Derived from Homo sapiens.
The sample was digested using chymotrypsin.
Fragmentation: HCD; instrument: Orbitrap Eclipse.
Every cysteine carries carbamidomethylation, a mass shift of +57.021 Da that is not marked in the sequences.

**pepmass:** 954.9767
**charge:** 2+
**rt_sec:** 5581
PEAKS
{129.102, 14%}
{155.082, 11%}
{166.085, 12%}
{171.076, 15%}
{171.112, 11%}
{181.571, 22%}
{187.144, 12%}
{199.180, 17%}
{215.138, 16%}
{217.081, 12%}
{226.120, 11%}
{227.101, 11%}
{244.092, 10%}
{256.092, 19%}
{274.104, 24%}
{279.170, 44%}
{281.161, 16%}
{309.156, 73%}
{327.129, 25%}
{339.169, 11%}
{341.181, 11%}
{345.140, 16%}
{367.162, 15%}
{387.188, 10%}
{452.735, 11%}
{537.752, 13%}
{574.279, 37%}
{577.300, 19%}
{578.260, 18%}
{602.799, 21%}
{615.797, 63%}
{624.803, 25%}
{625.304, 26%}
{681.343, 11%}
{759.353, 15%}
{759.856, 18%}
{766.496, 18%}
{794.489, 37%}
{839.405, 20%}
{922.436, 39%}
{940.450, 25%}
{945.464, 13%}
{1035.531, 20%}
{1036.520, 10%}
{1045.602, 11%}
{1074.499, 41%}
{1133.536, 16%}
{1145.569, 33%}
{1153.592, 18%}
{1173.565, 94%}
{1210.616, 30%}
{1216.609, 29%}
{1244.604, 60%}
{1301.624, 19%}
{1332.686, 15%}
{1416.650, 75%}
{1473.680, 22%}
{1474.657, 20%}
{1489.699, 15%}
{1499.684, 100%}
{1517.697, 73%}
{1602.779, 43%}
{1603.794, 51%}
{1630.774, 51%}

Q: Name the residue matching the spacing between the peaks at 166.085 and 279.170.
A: The separation is 113.085, consistent with leucine or isoleucine (L/I) at residue mass 113.084.

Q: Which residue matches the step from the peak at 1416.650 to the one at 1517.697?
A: Gap of 101.047 observed, consistent with residue mass 101.048 for threonine (T).

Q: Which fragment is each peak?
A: 166.085 = y1, 171.076 = a2, 171.112 = internal-VA, 187.144 = internal-TI-28, 215.138 = internal-TI, 217.081 = internal-DT, 244.092 = internal-AGD, 256.092 = internal-GDT-18, 274.104 = internal-GDT, 279.170 = y2, 309.156 = internal-PPN, 339.169 = a4, 345.140 = internal-AGDT, 367.162 = b4, 387.188 = internal-GDTI, 537.752 = b10(2+), 578.260 = b6, 759.353 = b15(2+), 759.856 = b15(2+) 13C, 1074.499 = b10, 1145.569 = a11, 1173.565 = b11, 1216.609 = a12, 1244.604 = b12, 1301.624 = b13, 1416.650 = b14, 1489.699 = a15, 1499.684 = b15-18, 1517.697 = b15, 1602.779 = a16, 1603.794 = a16 13C, 1630.774 = b16

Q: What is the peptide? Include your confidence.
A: [Gln->pyro-Glu]-QSAPPNPNREVAGDTIIF
Match probability: 99%

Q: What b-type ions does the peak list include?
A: b4, b6, b10, b11, b12, b13, b14, b15 and b16.

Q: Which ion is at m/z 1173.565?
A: The peak at m/z 1173.565 comes from b11, that is, the first 11 residues (QSAPPNPNREV), charge 1+.

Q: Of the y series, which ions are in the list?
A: y1 and y2.